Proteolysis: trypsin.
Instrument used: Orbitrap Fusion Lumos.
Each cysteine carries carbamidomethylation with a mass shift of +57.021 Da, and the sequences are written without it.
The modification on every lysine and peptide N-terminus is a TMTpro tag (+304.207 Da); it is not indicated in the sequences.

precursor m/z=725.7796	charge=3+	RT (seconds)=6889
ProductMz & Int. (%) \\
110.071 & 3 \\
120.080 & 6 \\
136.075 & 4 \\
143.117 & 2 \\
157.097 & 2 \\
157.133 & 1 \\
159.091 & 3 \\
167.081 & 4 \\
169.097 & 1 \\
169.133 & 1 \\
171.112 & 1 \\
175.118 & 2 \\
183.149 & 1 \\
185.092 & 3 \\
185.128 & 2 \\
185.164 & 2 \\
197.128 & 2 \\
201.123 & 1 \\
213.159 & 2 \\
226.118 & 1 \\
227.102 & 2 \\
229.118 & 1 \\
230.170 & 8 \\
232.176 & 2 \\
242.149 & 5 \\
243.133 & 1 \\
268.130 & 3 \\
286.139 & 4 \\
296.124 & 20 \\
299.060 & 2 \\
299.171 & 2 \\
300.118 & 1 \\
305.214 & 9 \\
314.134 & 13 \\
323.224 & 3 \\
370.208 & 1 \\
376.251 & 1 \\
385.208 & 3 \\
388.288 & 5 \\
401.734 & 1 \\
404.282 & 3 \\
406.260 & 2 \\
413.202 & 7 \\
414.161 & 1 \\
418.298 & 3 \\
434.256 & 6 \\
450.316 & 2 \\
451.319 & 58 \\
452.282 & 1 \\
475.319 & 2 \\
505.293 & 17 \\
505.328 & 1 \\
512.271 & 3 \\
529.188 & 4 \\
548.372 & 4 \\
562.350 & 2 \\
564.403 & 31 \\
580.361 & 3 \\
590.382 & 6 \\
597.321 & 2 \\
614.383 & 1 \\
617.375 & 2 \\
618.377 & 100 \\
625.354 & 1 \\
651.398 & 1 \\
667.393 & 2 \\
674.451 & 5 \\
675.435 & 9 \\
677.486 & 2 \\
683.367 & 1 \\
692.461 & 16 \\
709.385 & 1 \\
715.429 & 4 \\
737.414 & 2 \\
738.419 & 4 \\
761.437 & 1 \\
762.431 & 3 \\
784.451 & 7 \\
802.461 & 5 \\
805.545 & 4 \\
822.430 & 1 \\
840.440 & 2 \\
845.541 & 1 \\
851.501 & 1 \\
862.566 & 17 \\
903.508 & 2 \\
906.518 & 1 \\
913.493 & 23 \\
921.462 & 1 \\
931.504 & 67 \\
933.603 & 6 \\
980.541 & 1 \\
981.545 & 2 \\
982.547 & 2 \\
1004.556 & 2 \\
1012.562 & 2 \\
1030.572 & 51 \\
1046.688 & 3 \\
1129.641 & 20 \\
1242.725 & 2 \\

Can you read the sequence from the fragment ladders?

The precursor appears at m/z 725.7796 with charge 3+; its neutral mass is 2174.317 Da.

y ladder as read from the C-terminus, with water plus a proton (19.018) as the base:
y1 451.319: +432.301 = K(+304.21)
y2 564.403: +113.084 = L/I
y3 692.461: +128.058 = Q
y4 805.545: +113.084 = L/I
y5 862.566: +57.021 = G
y6 933.603: +71.037 = A
y7 1046.688: +113.085 = L/I
From the last y ion to the intact peptide (MH+): 1128.64 = a gap of unknown composition

b series, read from the N-terminus, beginning at a proton (1.007):
b1 434.256: +433.249 = E with the terminal +304.21
b2 505.293: +71.037 = A
b3 618.377: +113.084 = L/I
b4 715.429: +97.052 = P
b5 802.461: +87.032 = S
b6 931.504: +129.043 = E
b7 1030.572: +99.068 = V
b8 1129.641: +99.069 = V
b9 1242.725: +113.084 = L/I

The matching sequence is EAIPSEVVLAGIQLK, which has a calculated mass of 2174.317 Da. The ladders do not distinguish L from I.

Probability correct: 99%
Explained peaks:
451.319 y1 +K
564.403 y2 +L
692.461 y3 +Q
805.545 y4 +I
862.566 y5 +G
933.603 y6 +A
1046.688 y7 +L
434.256 b1 +E
505.293 b2 +A
618.377 b3 +I
715.429 b4 +P
802.461 b5 +S
931.504 b6 +E
1030.572 b7 +V
1129.641 b8 +V
1242.725 b9 +L
674.451 y3-H2O
675.435 y3-NH3
845.541 y5-NH3
784.451 b5-H2O
913.493 b6-H2O
1012.562 b7-H2O
406.260 a1
590.382 a3
903.508 a6
143.117 int. GI-CO
157.097 int. PS-CO
157.133 int. AI-CO
167.081 int. PS-H2O
171.112 int. GI
185.092 int. PS
185.128 int. AI
185.164 int. VL-CO
201.123 int. EV-CO
213.159 int. VL
229.118 int. EV
242.149 int. IQ
296.124 int. PSE-H2O
299.171 int. GIQ
314.134 int. PSE
370.208 int. AGIQ
413.202 int. PSEV
512.271 int. PSEVV
625.354 int. PSEVVL
305.214 cleaved tag